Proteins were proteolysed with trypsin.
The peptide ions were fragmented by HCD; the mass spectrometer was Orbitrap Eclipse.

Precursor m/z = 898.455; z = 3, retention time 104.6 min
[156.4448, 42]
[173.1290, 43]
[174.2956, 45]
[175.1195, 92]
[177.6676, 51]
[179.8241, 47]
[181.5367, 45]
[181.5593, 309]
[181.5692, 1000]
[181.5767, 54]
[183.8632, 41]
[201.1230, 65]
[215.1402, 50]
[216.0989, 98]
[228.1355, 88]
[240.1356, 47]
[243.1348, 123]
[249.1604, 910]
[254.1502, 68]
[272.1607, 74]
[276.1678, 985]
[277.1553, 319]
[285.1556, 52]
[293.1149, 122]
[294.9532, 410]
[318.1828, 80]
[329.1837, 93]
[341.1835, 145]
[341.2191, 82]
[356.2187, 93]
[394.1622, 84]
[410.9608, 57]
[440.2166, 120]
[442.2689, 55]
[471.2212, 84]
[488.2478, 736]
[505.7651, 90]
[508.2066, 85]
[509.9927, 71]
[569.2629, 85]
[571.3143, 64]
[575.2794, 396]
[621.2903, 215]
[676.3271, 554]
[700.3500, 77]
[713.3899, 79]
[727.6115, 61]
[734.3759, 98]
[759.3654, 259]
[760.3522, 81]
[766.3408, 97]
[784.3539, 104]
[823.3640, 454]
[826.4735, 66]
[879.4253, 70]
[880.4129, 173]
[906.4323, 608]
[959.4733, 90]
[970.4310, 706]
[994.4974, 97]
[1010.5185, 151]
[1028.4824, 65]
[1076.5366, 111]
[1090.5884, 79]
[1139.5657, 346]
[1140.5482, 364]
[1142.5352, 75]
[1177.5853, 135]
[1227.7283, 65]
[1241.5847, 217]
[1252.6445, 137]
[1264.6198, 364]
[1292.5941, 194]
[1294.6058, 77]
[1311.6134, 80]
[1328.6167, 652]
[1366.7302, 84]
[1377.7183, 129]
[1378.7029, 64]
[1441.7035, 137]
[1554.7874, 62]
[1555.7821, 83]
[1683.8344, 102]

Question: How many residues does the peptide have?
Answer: The peptide has 22 residues.

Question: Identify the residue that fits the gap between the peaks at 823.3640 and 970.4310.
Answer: Gap 147.0670: phenylalanine (F), residue mass 147.0684.

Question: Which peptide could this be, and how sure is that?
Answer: YIYETNILELLSTK[+42.0106]FM[+15.9949]TSPDTR (secure)

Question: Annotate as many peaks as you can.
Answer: y2 = 276.1678; a2 = 249.1604; y4 = 488.2478; y8 = 970.4310; y11 = 1328.6167; y8-64 = 906.4323; y6 = 676.3271; y7 = 823.3640; y5 = 575.2794; y11-64 = 1264.6198; y9 = 1140.5482; b9 = 1139.5657; b2 = 277.1553; y7-64 = 759.3654; y10 = 1241.5847; b7-17 = 880.4129; b8 = 1010.5185; b10 = 1252.6445; y12 = 1441.7035; y10-64 = 1177.5853; internal LE = 243.1348; internal YE = 293.1149; b3 = 440.2166; y9-64 = 1076.5366; b6 = 784.3539; y14 = 1683.8344; internal TN = 216.0989; b6-18 = 766.3408; internal TNI = 329.1837; internal ILE = 356.2187; y1 = 175.1195; internal NI = 228.1355; b4 = 569.2629; internal YETN = 508.2066; y4-17 = 471.2212; internal YET = 394.1622; y13 isotope = 1555.7821; internal NIL = 341.2191; internal K[+42.0106]F = 318.1828; internal TK[+42.0106] = 272.1607; b7-18 = 879.4253; internal TK[+42.0106]-18 = 254.1502; internal LS = 201.1230; y13 = 1554.7874; internal TNIL = 442.2689; internal LE-28 = 215.1402; internal LS-28 = 173.1290

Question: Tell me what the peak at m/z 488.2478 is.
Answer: For m/z 488.2478, the assignment is y4: the last 4 residues (PDTR), charge 1+.

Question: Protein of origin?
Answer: Exportin-1 (CRM1, P30822), residues 228 to 249.

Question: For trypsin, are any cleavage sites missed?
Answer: Missed sites: 0.